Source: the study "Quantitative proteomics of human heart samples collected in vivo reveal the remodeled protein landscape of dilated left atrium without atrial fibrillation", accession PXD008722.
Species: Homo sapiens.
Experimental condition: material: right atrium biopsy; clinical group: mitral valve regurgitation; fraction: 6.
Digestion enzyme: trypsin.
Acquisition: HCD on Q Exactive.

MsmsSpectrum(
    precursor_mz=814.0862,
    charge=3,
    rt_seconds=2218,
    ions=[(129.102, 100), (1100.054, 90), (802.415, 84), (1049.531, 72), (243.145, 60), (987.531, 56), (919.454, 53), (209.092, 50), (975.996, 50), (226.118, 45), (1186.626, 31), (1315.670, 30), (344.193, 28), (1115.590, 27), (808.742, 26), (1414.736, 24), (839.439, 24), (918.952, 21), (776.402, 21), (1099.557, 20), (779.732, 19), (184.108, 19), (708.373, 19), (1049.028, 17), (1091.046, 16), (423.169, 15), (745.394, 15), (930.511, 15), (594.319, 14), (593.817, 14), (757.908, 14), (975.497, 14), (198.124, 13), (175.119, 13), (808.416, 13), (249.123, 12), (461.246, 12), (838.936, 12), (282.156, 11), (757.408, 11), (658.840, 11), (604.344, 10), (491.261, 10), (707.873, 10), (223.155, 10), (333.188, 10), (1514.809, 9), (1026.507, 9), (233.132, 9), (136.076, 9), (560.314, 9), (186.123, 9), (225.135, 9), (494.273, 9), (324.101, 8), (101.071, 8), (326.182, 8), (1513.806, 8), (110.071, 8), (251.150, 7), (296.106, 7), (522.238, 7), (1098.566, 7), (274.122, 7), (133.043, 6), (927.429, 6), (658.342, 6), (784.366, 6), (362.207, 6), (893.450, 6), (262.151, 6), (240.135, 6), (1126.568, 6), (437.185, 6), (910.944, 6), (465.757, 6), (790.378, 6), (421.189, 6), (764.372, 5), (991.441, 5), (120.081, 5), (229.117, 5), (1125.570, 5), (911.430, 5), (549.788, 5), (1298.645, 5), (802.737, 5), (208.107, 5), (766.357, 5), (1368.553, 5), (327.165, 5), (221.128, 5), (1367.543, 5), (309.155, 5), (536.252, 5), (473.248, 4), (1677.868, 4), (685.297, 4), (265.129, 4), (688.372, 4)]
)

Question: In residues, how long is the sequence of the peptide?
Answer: Its length is 22 residues.

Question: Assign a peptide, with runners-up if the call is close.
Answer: NKTFLC[+57.0215]YVVEAQGKGGQVQASR [99%]

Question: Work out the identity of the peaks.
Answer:
- 175.119: y1
- 262.151: y2
- 333.188: y3
- 461.246: y4
- 560.314: y5
- 688.372: y6
- 745.394: y7
- 802.415: y8
- 930.511: y9
- 465.757: y9^2+
- 987.531: y10
- 494.273: y10^2+
- 1115.590: y11
- 1186.626: y12
- 593.817: y12^2+
- 1315.670: y13
- 658.342: y13^2+
- 1414.736: y14
- 707.873: y14^2+
- 1513.806: y15
- 757.408: y15^2+
- 838.936: y16^2+
- 918.952: y17^2+
- 975.497: y18^2+
- 1049.028: y19^2+
- 1099.557: y20^2+
- 243.145: b2
- 344.193: b3
- 491.261: b4
- 604.344: b5
- 764.372: b6
- 927.429: b7
- 1026.507: b8
- 1125.570: b9
- 1098.566: y11-NH3
- 549.788: y11-NH3^2+
- 1298.645: y13-NH3
- 1091.046: y20-NH3^2+
- 225.135: b2-H2O
- 226.118: b2-NH3
- 326.182: b3-H2O
- 327.165: b3-NH3
- 473.248: b4-H2O
- 808.416: precursor-NH3^3+
- 186.123: internal GK
- 221.128: internal TF-CO
- 229.117: internal VE
- 249.123: internal TF
- 274.122: internal LC[+57.0215]
- 296.106: internal C[+57.0215]Y-CO
- 324.101: internal C[+57.0215]Y
- 362.207: internal TFL
- 421.189: internal FLC[+57.0215]
- 423.169: internal C[+57.0215]YV
- 437.185: internal LC[+57.0215]Y
- 522.238: internal TFLC[+57.0215]
- 536.252: internal LC[+57.0215]YV
- 101.071: Imm-Q
- 120.081: Imm-F
- 133.043: Imm-C(cam)
- 136.076: Imm-Y
- 594.319: y12^2+ 13C
- 757.908: y15^2+ 13C
- 1126.568: b9 13C
- 1514.809: y15 13C

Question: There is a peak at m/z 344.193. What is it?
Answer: At m/z 344.193: b3, corresponding to the first 3 residues (NKT), charge 1+.

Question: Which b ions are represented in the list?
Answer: b2, b3, b4, b5, b6, b7, b8 and b9.